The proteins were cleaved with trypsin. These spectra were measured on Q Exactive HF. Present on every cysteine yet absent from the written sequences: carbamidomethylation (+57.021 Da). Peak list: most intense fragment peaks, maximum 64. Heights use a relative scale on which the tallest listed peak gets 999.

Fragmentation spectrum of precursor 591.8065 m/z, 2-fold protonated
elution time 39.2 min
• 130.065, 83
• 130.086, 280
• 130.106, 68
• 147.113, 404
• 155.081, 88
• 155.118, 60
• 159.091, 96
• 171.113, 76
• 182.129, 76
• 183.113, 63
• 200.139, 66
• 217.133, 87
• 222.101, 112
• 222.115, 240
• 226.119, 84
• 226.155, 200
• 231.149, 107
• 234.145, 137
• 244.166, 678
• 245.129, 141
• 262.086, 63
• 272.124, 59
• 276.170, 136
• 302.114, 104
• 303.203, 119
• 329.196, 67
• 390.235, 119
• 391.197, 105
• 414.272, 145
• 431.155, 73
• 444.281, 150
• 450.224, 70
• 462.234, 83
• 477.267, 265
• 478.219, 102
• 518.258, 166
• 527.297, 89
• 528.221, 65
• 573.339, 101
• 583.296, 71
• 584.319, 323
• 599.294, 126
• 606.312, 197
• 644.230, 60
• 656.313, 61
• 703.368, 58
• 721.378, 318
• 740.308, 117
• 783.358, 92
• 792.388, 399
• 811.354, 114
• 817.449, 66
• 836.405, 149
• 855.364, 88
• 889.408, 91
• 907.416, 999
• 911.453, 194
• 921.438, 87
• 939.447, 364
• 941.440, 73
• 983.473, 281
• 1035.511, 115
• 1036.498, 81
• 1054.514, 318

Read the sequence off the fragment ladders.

Precursor: m/z 591.8065; charge: 2+; neutral mass: 1181.598 Da.

y fragments, read from the C-terminus, starting with one water and one proton (19.018):
y1 147.113: +128.095 = K
y2 244.166: +97.053 = P
y4 527.297: +283.131 = tentatively P + W, order unknown
y5 584.319: +57.022 = G
y6 721.378: +137.059 = H
y7 836.405: +115.027 = D
y8 983.473: +147.068 = F
y9 1054.514: +71.041 = A
Interval from the last y ion to the full peptide (MH+): 128.09 = K

The b ladder begins at 1.007 (a proton) and is read from the N-terminus:
b2 200.139: +199.132 = tentatively A + K, order unknown
b4 462.234: +262.095 = tentatively D + F, or M + M, order unknown
b5 599.294: +137.060 = H
b6 656.313: +57.019 = G
b8 939.447: +283.134 = tentatively P + W, order unknown
b9 1036.498: +97.051 = P
Step from the final b ion to the whole peptide (MH+ - H2O): 128.10 = K

Result: KAFDHG<283.134>PK, incomplete where a mass is shown.

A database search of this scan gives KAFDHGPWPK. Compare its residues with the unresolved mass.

- PW: calculated 283.132, observed 283.134
Its calculated mass is 1181.598 Da, and the precursor gives 1181.598.

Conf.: 99%
Labelled peaks:
- y1-NH3, 130.09
- y1, 147.11
- GP internal, 155.08
- imm W, 159.09
- b2-H2O, 182.13
- b2-NH3, 183.11
- b2, 200.14
- y2-H2O, 226.16
- y2, 244.17
- b3-H2O, 329.20
- b4, 462.23
- HGPW internal, 478.22
- y4, 527.30
- parent-NH3(2+), 583.30
- y5, 584.32
- b5, 599.29
- b6, 656.31
- y6, 721.38
- y7, 836.41
- a8, 911.45
- b8-H2O, 921.44
- b8, 939.45
- y8, 983.47
- b9, 1036.50
- y9, 1054.51
Likely interfering peptide: FKDWESSGVK/2 at m/z 591.79, with b2 276.17, y3 303.20, y4 390.24, b3 391.20, y5 477.27, y6 606.31, y7 792.39, y8 907.42, y9 1035.51